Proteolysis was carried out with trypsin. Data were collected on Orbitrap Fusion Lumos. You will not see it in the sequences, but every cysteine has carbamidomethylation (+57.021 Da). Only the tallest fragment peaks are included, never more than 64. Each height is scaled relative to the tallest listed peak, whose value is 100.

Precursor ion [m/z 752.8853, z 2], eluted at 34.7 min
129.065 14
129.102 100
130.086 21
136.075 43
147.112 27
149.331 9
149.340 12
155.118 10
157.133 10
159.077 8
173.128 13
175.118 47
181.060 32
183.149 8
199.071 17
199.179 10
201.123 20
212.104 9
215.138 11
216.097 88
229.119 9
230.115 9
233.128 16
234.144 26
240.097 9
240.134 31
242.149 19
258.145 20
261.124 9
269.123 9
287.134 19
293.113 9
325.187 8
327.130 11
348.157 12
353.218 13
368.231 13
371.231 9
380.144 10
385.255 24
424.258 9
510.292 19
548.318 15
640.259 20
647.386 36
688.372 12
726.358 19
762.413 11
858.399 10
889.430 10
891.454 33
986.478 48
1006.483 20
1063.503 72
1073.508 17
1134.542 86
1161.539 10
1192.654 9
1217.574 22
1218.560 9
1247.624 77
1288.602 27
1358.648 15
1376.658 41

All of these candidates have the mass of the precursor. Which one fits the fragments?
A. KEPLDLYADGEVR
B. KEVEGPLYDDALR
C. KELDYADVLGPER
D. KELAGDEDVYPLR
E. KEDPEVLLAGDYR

Answer D: KELAGDEDVYPLR. Counting the matched b and y ions gives 4 for A, 5 for B, 6 for C, 14 for D and 4 for E.

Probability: 99%
Fragment annotation:
internal-AG: 129.065
immonium Y: 136.075
y1+: 175.118
internal-YP-CO: 233.128
b2-H2O+: 240.134
internal-LAG: 242.149
b2+: 258.145
internal-YP: 261.124
b3-H2O+: 353.218
y3-NH3+: 368.231
b3+: 371.231
y3+: 385.255
b4-H2O+: 424.258
y4+: 548.318
y5+: 647.386
y6+: 762.413
y7+: 891.454
y8+: 1006.483
y9+: 1063.503
y10+: 1134.542
b11+: 1217.574
y11+: 1247.624
y12-H2O+: 1358.648
y12+: 1376.658